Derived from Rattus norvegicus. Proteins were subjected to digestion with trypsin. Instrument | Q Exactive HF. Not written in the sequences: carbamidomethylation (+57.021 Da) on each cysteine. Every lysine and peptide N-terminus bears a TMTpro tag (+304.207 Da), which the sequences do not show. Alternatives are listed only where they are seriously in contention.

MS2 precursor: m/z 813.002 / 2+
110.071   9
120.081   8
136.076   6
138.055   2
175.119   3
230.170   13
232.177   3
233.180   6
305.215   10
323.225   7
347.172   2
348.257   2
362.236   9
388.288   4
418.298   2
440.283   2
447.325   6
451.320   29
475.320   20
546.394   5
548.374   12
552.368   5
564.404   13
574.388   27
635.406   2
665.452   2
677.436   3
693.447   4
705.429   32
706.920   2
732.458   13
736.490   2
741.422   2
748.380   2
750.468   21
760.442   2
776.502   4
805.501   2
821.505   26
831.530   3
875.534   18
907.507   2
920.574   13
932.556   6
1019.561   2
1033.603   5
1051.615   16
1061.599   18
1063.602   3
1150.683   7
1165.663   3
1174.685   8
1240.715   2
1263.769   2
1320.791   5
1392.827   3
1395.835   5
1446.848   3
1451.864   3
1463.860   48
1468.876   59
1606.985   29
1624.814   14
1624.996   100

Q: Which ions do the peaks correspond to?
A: 451.320 (y1 +K), 564.404 (y2 +L), 693.447 (y3 +E), 750.468 (y4 +G), 821.505 (y5 +A), 920.574 (y6 +V), 1051.615 (y7 +M), 1150.683 (y8 +V), 1263.769 (y9 +L), 362.236 (b1 +G), 475.320 (b2 +L), 574.388 (b3 +V), 705.429 (b4 +M), 875.534 (b6 +VA), 932.556 (b7 +G), 1061.599 (b8 +E), 1174.685 (b9 +L), 732.458 (y4-H2O), 1033.603 (y7-H2O), 447.325 (a2), 546.394 (a3), 677.436 (a4), 1624.996 (prec), 305.215 (intact tag)

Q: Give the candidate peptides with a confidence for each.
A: GLVMVAGELK (0.99)